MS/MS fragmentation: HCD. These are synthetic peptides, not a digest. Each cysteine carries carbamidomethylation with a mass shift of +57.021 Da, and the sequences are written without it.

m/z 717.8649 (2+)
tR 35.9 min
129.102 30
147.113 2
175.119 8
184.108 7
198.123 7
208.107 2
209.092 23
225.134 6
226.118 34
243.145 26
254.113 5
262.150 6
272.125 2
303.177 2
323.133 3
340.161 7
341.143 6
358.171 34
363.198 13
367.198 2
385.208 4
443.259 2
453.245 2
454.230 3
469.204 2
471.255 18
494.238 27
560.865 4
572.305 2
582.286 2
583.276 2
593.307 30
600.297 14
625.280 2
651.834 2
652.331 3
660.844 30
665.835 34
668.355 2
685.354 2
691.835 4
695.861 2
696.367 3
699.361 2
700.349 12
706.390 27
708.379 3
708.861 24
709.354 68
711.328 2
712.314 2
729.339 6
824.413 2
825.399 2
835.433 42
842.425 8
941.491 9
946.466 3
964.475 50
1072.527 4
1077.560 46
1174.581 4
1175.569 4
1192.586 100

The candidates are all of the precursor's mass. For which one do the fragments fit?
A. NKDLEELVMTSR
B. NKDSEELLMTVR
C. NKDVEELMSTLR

A, that is, NKDLEELVMTSR. Matching b and y ions: 19 for A, 6 for B and 6 for C.

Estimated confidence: 99%
Peak labels:
m/z 175.119: y1
m/z 225.134: b2-18
m/z 226.118: b2-17
m/z 243.145: b2
m/z 262.150: y2
m/z 340.161: b3-18
m/z 341.143: b3-17
m/z 358.171: b3
m/z 363.198: y3
m/z 443.259: a4
m/z 453.245: b4-18
m/z 454.230: b4-17
m/z 471.255: b4
m/z 494.238: y4
m/z 572.305: a5
m/z 582.286: b5-18
m/z 583.276: b5-17
m/z 593.307: y5
m/z 600.297: b5
m/z 651.834: y11-18(2+)
m/z 652.331: y11-17(2+)
m/z 660.844: y11(2+)
m/z 706.390: y6
m/z 708.861: parent-18(2+)
m/z 709.354: parent-17(2+)
m/z 711.328: b6-18
m/z 712.314: b6-17
m/z 729.339: b6
m/z 824.413: b7-18
m/z 825.399: b7-17
m/z 835.433: y7
m/z 842.425: b7
m/z 941.491: b8
m/z 946.466: y8-18
m/z 964.475: y8
m/z 1072.527: b9
m/z 1077.560: y9
m/z 1174.581: y10-18
m/z 1175.569: y10-17
m/z 1192.586: y10